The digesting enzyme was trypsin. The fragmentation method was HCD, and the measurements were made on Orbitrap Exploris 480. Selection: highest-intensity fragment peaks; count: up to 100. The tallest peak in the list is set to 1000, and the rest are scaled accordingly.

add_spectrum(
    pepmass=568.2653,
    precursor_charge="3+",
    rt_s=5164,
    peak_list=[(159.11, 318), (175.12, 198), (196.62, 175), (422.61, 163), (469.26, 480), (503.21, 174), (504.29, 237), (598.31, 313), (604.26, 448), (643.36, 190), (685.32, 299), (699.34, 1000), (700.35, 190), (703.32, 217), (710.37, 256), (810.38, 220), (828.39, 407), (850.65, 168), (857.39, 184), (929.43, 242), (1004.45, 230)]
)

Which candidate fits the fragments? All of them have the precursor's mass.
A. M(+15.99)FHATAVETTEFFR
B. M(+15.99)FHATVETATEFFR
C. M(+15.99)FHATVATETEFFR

M(+15.99)FHATVATETEFFR, option C. For the b and y ions, the match counts are 8 for A, 8 for B and 10 for C.

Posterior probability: 0.99
Interpreted peaks: y(1) = 175.12, y(3) = 469.26, y(4) = 598.31, y(5) = 699.34, y(6) = 828.39, y(7) = 929.43, b(4) = 503.21, b(5) = 604.26, b(6) = 703.32, b(9) = 1004.45, y(6)-H2O = 810.38, b(6)-H2O = 685.32, b(7)-CH4SO = 710.37, b(8)-H2O = 857.39